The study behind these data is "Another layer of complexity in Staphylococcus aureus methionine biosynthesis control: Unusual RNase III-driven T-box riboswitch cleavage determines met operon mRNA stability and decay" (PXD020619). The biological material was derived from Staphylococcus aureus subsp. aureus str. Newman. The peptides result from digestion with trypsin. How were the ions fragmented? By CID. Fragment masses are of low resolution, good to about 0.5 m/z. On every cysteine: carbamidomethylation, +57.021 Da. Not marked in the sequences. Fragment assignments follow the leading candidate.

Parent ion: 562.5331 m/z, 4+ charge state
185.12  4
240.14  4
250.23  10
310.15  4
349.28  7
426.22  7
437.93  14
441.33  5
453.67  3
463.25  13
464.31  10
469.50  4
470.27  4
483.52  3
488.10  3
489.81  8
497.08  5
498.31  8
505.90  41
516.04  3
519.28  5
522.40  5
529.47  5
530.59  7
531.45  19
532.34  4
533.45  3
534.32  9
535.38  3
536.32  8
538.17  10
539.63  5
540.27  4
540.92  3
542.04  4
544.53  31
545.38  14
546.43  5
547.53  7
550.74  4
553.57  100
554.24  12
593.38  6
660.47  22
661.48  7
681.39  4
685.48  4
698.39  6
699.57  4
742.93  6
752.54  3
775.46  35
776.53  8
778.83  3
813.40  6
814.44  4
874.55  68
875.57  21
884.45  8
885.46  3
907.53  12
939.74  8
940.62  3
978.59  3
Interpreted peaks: 185.12 y1 +R(+10); 470.27 y4 +VGE; 463.25 y8++; 874.55 y15++; 939.74 y16++ +E; 660.47 y17+++ +T; 250.23 b5++; 775.46 b14++; 907.53 y8-H2O
Call: GPNTEADR(+10)K(+8)TAYNNVQVGER(+10) [0.98]
Modifications: a heavy SILAC label on R8, a heavy SILAC label on K9 and a heavy SILAC label on R20 | Explained intensity: 26% | Protein's organism: Staphylococcus aureus